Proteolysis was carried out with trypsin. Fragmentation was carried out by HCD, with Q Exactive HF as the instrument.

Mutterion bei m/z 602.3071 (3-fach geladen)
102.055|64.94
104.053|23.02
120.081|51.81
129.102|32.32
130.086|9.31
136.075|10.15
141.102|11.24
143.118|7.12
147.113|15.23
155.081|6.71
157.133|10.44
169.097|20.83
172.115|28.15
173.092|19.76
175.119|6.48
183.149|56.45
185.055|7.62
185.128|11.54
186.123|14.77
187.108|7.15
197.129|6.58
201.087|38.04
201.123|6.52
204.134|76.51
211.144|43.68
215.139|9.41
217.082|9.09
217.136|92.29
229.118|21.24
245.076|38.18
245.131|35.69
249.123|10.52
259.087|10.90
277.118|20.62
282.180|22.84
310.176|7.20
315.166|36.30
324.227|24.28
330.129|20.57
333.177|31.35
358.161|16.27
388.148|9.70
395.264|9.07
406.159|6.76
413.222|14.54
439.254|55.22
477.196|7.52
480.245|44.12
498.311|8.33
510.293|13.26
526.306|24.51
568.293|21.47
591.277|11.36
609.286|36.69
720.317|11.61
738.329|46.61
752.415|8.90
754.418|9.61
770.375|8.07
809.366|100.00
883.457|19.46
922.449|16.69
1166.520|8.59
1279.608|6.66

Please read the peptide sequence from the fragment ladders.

Precursor at m/z 602.3071 and 3+, hence neutral mass 1803.899 Da.

y series from the C-terminal end, starting value H2O + H+ (19.018):
y1 147.113: +128.095 = K
y2 204.134: +57.021 = G
y3 333.177: +129.043 = E
y4 480.245: +147.068 = F
y5 609.286: +129.041 = E
y6 738.329: +129.043 = E
y7 809.366: +71.037 = A
y8 922.449: +113.083 = L/I
y10 1166.520: +244.071 = a mass that would fit D + E, or M(+15.99) + P
y11 1279.608: +113.088 = L/I
From: last y ion; to: whole peptide (MH+); difference: 525.30 = a gap, left open

b ions read from the N-terminal end; the starting point is a proton (1.007):
b2 245.131: +244.124 = a mass that would fit F + P, or L/I + M
b4 413.222: +168.091 = a mass that would fit A + P
b5 526.306: +113.084 = L/I
b7 754.418: +228.112 = a mass that would fit D + L/I, or E + V, or M + P
b8 883.457: +129.039 = E

Across the two ladders, b 754.418 to the complement of y 1166.520: 115.02 = D

These singly charged ions give only part of the sequence: [gap 244.124][gap 168.091]LLDELAEEFEGK. Each L may be isoleucine.

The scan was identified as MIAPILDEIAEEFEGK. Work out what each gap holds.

244.124 Da is MI, whose residues add up to 244.125.
168.091 Da is AP, whose residues add up to 168.090.
Calculated mass 1803.896 Da; observed 1803.899 Da.

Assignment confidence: confident, 99%
Matched peaks: 102.055 immonium E | 104.053 immonium M | 120.081 immonium F | 129.102 y1-H2O | 130.086 y1-NH3 | 141.102 internal AP-CO | 147.113 y1 | 157.133 internal IA-CO | 169.097 internal AP | 173.092 internal AE-CO | 183.149 internal PI-CO | 185.128 internal IA | 186.123 y2-H2O | 187.108 y2-NH3 | 201.087 internal AE | 201.123 internal LD-CO | 204.134 y2 | 211.144 internal PI | 217.082 internal DE-CO | 217.136 a2 | 229.118 internal LD | 245.076 internal DE | 245.131 b2 | 249.123 internal EF-CO | 277.118 internal EF | 282.180 internal IAP | 315.166 y3-H2O | 324.227 internal PIL | 330.129 internal AEE | 333.177 y3 | 358.161 internal LDE | 388.148 internal EEF-H2O | 395.264 internal IAPI | 406.159 internal EEF | 413.222 b4 | 439.254 internal PILD | 477.196 internal AEEF | 480.245 y4 | 498.311 a5 | 526.306 b5 | 568.293 internal PILDE | 591.277 y5-H2O | 609.286 y5 | 720.317 y6-H2O | 738.329 y6 | 754.418 b7 | 809.366 y7 | 883.457 b8 | 922.449 y8 | 1166.520 y10 | 1279.608 y11